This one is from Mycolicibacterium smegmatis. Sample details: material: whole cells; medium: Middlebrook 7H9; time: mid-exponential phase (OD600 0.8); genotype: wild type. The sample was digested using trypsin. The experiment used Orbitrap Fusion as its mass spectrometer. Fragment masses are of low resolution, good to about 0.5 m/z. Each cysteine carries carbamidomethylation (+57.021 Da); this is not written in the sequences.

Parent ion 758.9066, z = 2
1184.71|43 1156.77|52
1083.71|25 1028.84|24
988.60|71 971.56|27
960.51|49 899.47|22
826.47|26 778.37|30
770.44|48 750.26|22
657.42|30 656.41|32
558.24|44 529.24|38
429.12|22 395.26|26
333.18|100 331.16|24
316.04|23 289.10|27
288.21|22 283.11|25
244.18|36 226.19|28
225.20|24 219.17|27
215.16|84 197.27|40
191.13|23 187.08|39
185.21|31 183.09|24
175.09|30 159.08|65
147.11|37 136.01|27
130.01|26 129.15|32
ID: NRYWGTPIPVWK
Posterior probability: 90%
Calculated monoisotopic mass: 1515.7987 Da; Mass error: -0.0 ppm; Explained intensity: 36%; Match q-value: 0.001; Organism: Mycolicibacterium smegmatis; Precursor neutral mass: 1515.799 Da
Fragment annotation: y1-H2O at 129.15, imm Y at 136.01, y1 at 147.11, imm W at 159.08, y2-NH3 at 316.04, y2 at 333.18, y4 at 529.24, b6 at 778.37, b8-NH3 at 971.56, b8 at 988.60, y9 at 1083.71, b10 at 1184.71